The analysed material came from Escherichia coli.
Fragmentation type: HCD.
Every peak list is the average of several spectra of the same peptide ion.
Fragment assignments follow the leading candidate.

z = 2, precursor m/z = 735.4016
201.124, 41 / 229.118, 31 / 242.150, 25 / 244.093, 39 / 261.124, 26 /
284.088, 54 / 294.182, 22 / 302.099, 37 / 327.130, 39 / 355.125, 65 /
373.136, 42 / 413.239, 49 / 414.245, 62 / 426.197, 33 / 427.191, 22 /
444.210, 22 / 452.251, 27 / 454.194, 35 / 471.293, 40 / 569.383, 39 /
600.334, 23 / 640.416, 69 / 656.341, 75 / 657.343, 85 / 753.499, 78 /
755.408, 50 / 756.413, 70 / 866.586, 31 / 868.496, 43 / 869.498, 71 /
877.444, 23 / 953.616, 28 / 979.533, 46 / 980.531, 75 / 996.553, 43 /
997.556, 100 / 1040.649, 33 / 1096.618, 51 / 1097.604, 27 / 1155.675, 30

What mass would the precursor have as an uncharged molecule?
Subtract 1.00728 from the m/z and multiply the result by 2: 1468.789 Da.

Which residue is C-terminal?
That is arginine (R).

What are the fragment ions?
b(3) (244.093), y(5) (569.383), y(6) (640.416), y(7) (753.499), y(8) (866.586), y(9) (953.616), y(10) (1040.649), y(11) (1155.675)

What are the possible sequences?
GGEADSSLIAPLLAR
Certainty: near certain
Alternative assignments: nothing close

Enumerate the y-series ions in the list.
y5, y6, y7, y8, y9, y10 and y11.

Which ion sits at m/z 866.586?
The peak at m/z 866.586 is the ion y(8), which here means the last 8 residues (LIAPLLAR), charge 1+.

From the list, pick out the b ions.
b3.